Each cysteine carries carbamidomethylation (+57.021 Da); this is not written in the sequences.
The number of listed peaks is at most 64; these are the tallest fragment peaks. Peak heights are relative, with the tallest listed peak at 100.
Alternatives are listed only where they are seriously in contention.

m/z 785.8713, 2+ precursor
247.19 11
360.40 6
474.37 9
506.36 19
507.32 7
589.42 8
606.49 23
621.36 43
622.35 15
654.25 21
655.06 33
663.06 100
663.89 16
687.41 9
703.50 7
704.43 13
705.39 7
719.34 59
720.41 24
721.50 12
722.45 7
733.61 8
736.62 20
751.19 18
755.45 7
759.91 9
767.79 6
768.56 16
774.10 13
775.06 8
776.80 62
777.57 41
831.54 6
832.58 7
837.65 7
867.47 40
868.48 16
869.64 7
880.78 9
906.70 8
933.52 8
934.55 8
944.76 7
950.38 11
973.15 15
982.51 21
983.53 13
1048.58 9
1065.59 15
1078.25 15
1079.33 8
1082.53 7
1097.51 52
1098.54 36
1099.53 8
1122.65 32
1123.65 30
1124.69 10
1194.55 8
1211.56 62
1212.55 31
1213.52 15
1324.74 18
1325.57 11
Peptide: VFINN[Deamidated]DFVDSQSGK
Confidence in the match: 95%
Modifications: deamidation on N5
Elemental formula: C69H103N17O25
Precursor mass error: -1.9 ppm
Matched intensity: 62%
Source protein: aldehyde dehydrogenase (NAD(+)) (CGI_10012671, K1QNT7)
Neutral mass: 1569.728 Da
Stretches of unproven order: S10-K14
Marked peaks: 506.36 = y5, 621.36 = y6, 720.41 = y7, 867.47 = y8, 982.51 = y9, 1097.51 = y10, 1211.56 = y11, 606.49 = y11(2+), 1324.74 = y12, 663.06 = y12(2+), 736.62 = y13(2+), 247.19 = b2, 360.40 = b3, 474.37 = b4, 589.42 = b5, 704.43 = b6, 950.38 = b8, 1065.59 = b9, 703.50 = y7-NH3, 1194.55 = y11-NH3, 687.41 = b6-NH3, 933.52 = b8-NH3, 1048.58 = b9-NH3, 776.80 = precursor-H2O(2+), 507.32 = y5+i, 622.35 = y6+i, 705.39 = b6+i, 721.50 = y7+i, 868.48 = y8+i, 983.53 = y9+i, 1098.54 = y10+i, 1212.55 = y11+i, 1325.57 = y12+i

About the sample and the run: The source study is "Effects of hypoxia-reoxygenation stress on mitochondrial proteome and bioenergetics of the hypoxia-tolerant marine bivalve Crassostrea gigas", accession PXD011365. This one is from Magallana gigas. Experimental condition: material: gill mitochondria; extract: phosphoprotein-enriched mitochondrial proteins. The proteins underwent trypsin digestion. Fragment m/z values are accurate only to about 0.5.